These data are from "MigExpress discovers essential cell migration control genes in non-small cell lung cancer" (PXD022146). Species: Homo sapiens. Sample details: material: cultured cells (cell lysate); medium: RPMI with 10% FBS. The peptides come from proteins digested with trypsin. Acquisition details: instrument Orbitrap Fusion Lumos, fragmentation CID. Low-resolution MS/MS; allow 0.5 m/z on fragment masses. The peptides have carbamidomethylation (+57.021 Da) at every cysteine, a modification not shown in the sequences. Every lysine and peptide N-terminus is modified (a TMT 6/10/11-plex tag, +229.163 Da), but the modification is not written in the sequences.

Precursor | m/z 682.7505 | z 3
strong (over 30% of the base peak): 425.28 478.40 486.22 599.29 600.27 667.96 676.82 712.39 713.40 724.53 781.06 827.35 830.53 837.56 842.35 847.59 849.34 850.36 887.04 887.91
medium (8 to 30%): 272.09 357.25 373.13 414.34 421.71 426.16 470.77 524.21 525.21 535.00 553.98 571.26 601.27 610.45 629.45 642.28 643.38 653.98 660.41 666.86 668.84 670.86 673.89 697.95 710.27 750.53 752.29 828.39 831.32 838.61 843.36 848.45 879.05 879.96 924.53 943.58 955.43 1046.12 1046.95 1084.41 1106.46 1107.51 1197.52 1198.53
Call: LEVAGQLGSLHLLLTPR
Confidence: very high
Modified residues: only the fixed ones | Molecular formula: C90[13C]4H161N24[15N]O25 | Monoisotopic mass: 2045.2200 Da | Precursor mass error: +4.7 ppm | Share of listed intensity explained: 51% | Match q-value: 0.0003 | Precursor neutral mass: 2045.230 Da
What each peak is: 272.09 y2+, 373.13 y3+, 486.22 y4+, 599.29 y5+, 712.39 y6+, 849.34 y7+, 425.28 y7++, 1106.46 y10+, 553.98 y10++, 610.45 y11++, 571.26 b3+, 642.28 b4+, 827.35 b6+, 1084.41 b9+, 1197.52 b10+, 667.96 b11++, 724.53 b12++, 781.06 b13++, 837.56 b14++, 887.91 b15++, 879.05 b15-H2O++, 676.82 precursor-H2O+++, 828.39 b6+ M+1, 850.36 y7+ M+1, 1107.51 y10+ M+1, 1198.53 b10+ M+1